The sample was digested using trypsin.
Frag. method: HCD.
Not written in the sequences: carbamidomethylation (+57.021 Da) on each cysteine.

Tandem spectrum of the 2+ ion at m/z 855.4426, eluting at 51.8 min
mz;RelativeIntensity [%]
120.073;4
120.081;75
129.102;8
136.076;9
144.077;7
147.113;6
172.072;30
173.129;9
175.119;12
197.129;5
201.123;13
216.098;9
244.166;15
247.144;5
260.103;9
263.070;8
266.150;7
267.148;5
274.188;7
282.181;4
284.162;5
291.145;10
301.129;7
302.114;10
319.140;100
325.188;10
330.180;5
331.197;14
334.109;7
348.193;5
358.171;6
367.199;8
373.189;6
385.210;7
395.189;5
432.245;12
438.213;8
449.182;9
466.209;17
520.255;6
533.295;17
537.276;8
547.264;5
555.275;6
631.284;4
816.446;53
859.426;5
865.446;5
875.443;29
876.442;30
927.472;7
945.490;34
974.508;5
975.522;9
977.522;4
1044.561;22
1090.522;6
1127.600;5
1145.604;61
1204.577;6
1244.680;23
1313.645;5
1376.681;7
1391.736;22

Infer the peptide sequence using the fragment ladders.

Charge 2+ and m/z 855.4426 put the neutral mass of the precursor at 1708.871 Da.

Starting from water plus a proton (19.018), the y series reads from the C-terminus:
y1 147.113: +128.095 = K
y2 244.166: +97.053 = P
y3 331.197: +87.031 = S
y4 432.245: +101.048 = T
y5 533.295: +101.050 = T
y? 816.446: +283.151 = a gap consistent with P + W
y? 945.490: +129.044 = E
y? 1044.561: +99.071 = V
y? 1145.604: +101.043 = T
y? 1244.680: +99.076 = V
y? 1391.736: +147.056 = F
MH+ exceeds the last y ion by 318.14, corresponding to a gap of unknown composition

b ladder, read from the N-terminal end, beginning with a proton (1.007):
b2 172.072: +171.065 = a gap consistent with G + N
b3 319.140: +147.068 = F
b4 466.209: +147.069 = F

Result: [gap 171.065]FFVTVE[gap 283.151]TTSPK, incomplete where a mass is shown.

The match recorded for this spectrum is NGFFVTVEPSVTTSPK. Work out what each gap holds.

The gap of 171.065 is NG, calculated 171.064.
The gap of 283.151 is PSV, calculated 283.153.
Calculated mass 1708.867 Da; observed 1708.871 Da.

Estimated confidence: confident, 99%
Matched peaks: 120.081 = F immonium | 129.102 = y1-H2O | 144.077 = a2 | 147.113 = y1 | 172.072 = b2 | 173.129 = int(VT-CO) | 201.123 = int(VT) | 244.166 = y2 | 247.144 = int(FV) | 266.150 = int(PSV-H2O) | 284.162 = int(PSV) | 291.145 = a3 | 301.129 = b3-H2O | 302.114 = b3-NH3 | 319.140 = b3 | 330.180 = int(FVT-H2O) | 331.197 = y3 | 348.193 = int(FVT) | 385.210 = int(PSVT) | 432.245 = y4 | 438.213 = a4 | 449.182 = b4-NH3 | 466.209 = b4 | 533.295 = y5 | 547.264 = b5-H2O | 816.446 = y8 | 927.472 = y9-H2O | 945.490 = y9 | 1044.561 = y10 | 1127.600 = y11-H2O | 1145.604 = y11 | 1244.680 = y12 | 1391.736 = y13